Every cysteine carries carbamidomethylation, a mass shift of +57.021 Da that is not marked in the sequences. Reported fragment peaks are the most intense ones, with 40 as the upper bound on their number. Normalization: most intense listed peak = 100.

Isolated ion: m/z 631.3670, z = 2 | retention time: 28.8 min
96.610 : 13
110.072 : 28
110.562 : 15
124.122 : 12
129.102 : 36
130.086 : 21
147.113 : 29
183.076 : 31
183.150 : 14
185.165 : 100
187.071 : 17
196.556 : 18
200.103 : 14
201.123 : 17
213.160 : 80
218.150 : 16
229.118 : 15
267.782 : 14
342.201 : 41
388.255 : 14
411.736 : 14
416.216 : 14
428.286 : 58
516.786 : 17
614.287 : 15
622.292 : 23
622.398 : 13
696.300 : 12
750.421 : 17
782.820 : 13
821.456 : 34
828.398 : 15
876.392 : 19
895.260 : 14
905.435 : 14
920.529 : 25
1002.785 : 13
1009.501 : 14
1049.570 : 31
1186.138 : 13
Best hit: IVEVAANHPLAK
Estimated confidence: high
Other candidates: -
Chemical formula: C57H96N16O16; Monoisotopic mass: 1260.7190 Da; Precursor mass error: +0.3 ppm; Bonds covered: 7 of 11; Protein match: AB hydrolase-1 domain-containing protein (A0A671WL38); Neutral mass: 1260.719 Da
Annotation:
96.610 : 13 (?)
110.072 : 28 (immonium H)
110.562 : 15 (?)
124.122 : 12 (?)
129.102 : 36 (y1-18)
130.086 : 21 (y1-17)
147.113 : 29 (y1)
183.076 : 31 (?)
183.150 : 14 (?)
185.165 : 100 (a2)
187.071 : 17 (?)
196.556 : 18 (?)
200.103 : 14 (?)
201.123 : 17 (y2-17)
213.160 : 80 (b2)
218.150 : 16 (y2)
229.118 : 15 (internal VE)
267.782 : 14 (?)
342.201 : 41 (b3)
388.255 : 14 (?)
411.736 : 14 (?)
416.216 : 14 (?)
428.286 : 58 (y4)
516.786 : 17 (?)
614.287 : 15 (?)
622.292 : 23 (?)
622.398 : 13 (?)
696.300 : 12 (?)
750.421 : 17 (y7)
782.820 : 13 (?)
821.456 : 34 (y8)
828.398 : 15 (?)
876.392 : 19 (?)
895.260 : 14 (?)
905.435 : 14 (?)
920.529 : 25 (y9)
1002.785 : 13 (?)
1009.501 : 14 (?)
1049.570 : 31 (y10)
1186.138 : 13 (?)

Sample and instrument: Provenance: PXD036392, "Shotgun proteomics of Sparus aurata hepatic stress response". Taxon: Sparus aurata. Recorded for this sample: material: liver; trial: overcrowding; time: 54 days. Proteins were proteolysed with trypsin. Instrument: Q Exactive.